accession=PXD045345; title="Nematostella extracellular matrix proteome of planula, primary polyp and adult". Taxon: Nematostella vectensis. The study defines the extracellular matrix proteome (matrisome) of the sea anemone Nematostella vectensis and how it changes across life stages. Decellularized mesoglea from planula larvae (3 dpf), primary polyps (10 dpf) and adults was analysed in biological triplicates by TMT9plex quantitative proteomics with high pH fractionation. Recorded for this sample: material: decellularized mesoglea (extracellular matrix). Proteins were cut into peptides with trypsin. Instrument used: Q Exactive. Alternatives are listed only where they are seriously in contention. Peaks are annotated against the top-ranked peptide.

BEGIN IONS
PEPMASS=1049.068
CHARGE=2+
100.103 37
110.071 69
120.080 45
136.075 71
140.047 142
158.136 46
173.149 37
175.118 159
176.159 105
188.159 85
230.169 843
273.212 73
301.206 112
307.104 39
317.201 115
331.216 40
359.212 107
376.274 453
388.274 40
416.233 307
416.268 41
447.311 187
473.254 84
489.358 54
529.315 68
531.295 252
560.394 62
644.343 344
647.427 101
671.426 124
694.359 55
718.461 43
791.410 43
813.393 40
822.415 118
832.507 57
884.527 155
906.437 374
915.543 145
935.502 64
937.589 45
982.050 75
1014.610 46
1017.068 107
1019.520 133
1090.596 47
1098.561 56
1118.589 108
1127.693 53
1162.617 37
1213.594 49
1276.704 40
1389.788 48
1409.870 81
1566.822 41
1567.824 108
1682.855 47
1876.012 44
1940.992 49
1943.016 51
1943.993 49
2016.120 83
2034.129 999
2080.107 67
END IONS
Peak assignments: 376.274 = y1 +K[TMT6plex], 447.311 = y2 +A, 560.394 = y3 +L, 647.427 = y4 +S, 718.461 = y5 +A, 832.507 = y6 +N, 301.206 = b1 +[TMT6plex]-A, 416.233 = b2 +D, 529.315 = b3 +L, 644.343 = b4 +D, 791.410 = b5 +F, 906.437 = b6 +D, 1019.520 = b7 +L, 1118.589 = b8 +V, 915.543 = y7-CH4SO, 1014.610 = y8-CH4SO, 531.295 = y8-NH3++, 1127.693 = y9-CH4SO, 1389.788 = y11-CH4SO, 273.212 = a1, 1090.596 = a8, 1017.068 = p-CH4SO++, 120.080 = F immonium, 230.169 = whole tag
Proposed sequence: [TMT6plex]-ADLDFDLVM[Oxidation]NASLAK[TMT6plex], very strong
PTMs: a TMT 6/10/11-plex tag on the N-terminus, oxidation on M9 and a TMT 6/10/11-plex tag on K15 | Chemical formula: C87[13C]8H155N19[15N]2O29S | Calculated monoisotopic mass: 2096.1229 Da | Bond coverage: 14 of 14 | Measured neutral mass: 2096.121 Da | Residues whose order the peaks leave open: none